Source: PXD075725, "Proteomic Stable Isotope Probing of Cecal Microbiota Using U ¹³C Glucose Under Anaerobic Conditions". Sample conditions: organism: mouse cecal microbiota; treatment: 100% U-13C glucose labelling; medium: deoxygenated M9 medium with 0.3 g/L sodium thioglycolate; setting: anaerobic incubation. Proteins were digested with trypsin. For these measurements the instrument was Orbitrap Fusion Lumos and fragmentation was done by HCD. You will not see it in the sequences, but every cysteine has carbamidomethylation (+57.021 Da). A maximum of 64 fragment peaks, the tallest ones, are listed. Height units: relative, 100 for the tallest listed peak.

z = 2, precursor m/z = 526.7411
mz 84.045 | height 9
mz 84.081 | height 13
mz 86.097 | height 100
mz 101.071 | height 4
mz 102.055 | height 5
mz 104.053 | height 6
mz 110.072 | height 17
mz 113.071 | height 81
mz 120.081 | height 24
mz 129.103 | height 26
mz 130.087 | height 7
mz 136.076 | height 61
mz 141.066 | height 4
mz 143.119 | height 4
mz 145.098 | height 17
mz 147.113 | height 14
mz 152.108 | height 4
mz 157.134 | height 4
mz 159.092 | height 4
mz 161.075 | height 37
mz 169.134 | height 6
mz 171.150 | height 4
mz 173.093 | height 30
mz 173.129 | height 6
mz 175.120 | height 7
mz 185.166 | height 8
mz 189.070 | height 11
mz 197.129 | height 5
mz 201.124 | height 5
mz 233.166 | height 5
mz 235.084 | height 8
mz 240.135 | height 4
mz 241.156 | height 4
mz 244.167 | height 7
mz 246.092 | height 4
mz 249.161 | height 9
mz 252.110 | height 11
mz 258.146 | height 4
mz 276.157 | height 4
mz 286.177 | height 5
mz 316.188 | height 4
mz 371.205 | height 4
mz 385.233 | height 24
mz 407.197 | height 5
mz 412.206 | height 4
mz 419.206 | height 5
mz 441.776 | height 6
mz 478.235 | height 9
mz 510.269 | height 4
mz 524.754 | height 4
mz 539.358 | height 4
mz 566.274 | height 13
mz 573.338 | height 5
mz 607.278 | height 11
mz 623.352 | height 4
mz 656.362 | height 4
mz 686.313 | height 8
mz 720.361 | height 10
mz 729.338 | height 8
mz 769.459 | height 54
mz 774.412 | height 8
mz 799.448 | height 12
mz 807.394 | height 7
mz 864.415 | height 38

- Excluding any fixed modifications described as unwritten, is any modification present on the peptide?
  None to report.

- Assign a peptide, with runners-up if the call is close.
  GMGSLEAMEK [very strong, 99%]

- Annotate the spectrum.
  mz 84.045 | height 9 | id E-H2O immonium
mz 84.081 | height 13 | id K-NH3 immonium
mz 86.097 | height 100 | id L/I immonium
mz 101.071 | height 4 | id unassigned
mz 102.055 | height 5 | id E immonium
mz 104.053 | height 6 | id M immonium
mz 110.072 | height 17 | id unassigned
mz 113.071 | height 81 | id unassigned
mz 120.081 | height 24 | id unassigned
mz 129.103 | height 26 | id y_1-H2O
mz 130.087 | height 7 | id y_1-NH3
mz 136.076 | height 61 | id unassigned
mz 141.066 | height 4 | id unassigned
mz 143.119 | height 4 | id unassigned
mz 145.098 | height 17 | id unassigned
mz 147.113 | height 14 | id y_1
mz 152.108 | height 4 | id unassigned
mz 157.134 | height 4 | id unassigned
mz 159.092 | height 4 | id unassigned
mz 161.075 | height 37 | id a_2
mz 169.134 | height 6 | id unassigned
mz 171.150 | height 4 | id unassigned
mz 173.093 | height 30 | id unassigned
mz 173.129 | height 6 | id unassigned
mz 175.120 | height 7 | id unassigned
mz 185.166 | height 8 | id unassigned
mz 189.070 | height 11 | id b_2
mz 197.129 | height 5 | id unassigned
mz 201.124 | height 5 | id unassigned
mz 233.166 | height 5 | id unassigned
mz 235.084 | height 8 | id unassigned
mz 240.135 | height 4 | id unassigned
mz 241.156 | height 4 | id unassigned
mz 244.167 | height 7 | id unassigned
mz 246.092 | height 4 | id b_3
mz 249.161 | height 9 | id unassigned
mz 252.110 | height 11 | id unassigned
mz 258.146 | height 4 | id y_2-H2O
mz 276.157 | height 4 | id y_2
mz 286.177 | height 5 | id unassigned
mz 316.188 | height 4 | id unassigned
mz 371.205 | height 4 | id unassigned
mz 385.233 | height 24 | id unassigned
mz 407.197 | height 5 | id y_3
mz 412.206 | height 4 | id unassigned
mz 419.206 | height 5 | id unassigned
mz 441.776 | height 6 | id unassigned
mz 478.235 | height 9 | id y_4
mz 510.269 | height 4 | id unassigned
mz 524.754 | height 4 | id unassigned
mz 539.358 | height 4 | id unassigned
mz 566.274 | height 13 | id unassigned
mz 573.338 | height 5 | id unassigned
mz 607.278 | height 11 | id y_5
mz 623.352 | height 4 | id unassigned
mz 656.362 | height 4 | id unassigned
mz 686.313 | height 8 | id unassigned
mz 720.361 | height 10 | id y_6
mz 729.338 | height 8 | id unassigned
mz 769.459 | height 54 | id unassigned
mz 774.412 | height 8 | id unassigned
mz 799.448 | height 12 | id unassigned
mz 807.394 | height 7 | id y_7
mz 864.415 | height 38 | id y_8